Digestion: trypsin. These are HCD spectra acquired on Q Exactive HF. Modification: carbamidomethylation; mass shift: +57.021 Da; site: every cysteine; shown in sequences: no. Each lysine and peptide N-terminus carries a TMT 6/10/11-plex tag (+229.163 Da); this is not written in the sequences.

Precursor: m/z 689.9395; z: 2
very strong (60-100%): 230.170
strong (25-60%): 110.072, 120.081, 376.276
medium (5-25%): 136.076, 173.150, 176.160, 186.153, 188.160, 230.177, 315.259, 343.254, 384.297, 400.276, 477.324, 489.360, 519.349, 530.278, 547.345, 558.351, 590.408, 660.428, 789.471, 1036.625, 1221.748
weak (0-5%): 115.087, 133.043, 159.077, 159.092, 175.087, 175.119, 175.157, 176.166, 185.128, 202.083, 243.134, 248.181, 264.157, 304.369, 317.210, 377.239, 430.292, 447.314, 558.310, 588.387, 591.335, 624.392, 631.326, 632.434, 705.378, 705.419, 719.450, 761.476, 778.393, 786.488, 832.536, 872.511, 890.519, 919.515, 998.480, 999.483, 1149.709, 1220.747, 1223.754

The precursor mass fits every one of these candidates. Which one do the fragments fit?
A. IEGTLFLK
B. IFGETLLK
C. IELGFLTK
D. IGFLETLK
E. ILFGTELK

D = IGFLETLK. b and y ion matches: 5 for A, 7 for B, 6 for C, 12 for D and 8 for E.

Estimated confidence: confident, 99%
Marked peaks: 230.170: whole tag | 376.276: y(1) | 120.081: imm(F) | 489.360: y(2) | 343.254: b(1) | 519.349: a(3) | 400.276: b(2) | 789.471: b(5) | 547.345: b(3) | 315.259: a(1) | 590.408: y(3) | 660.428: b(4) | 1036.625: y(7) | 890.519: b(6) | 832.536: y(5) | 719.450: y(4) | 632.434: a(4) | 761.476: a(5) | 872.511: b(6)-H2O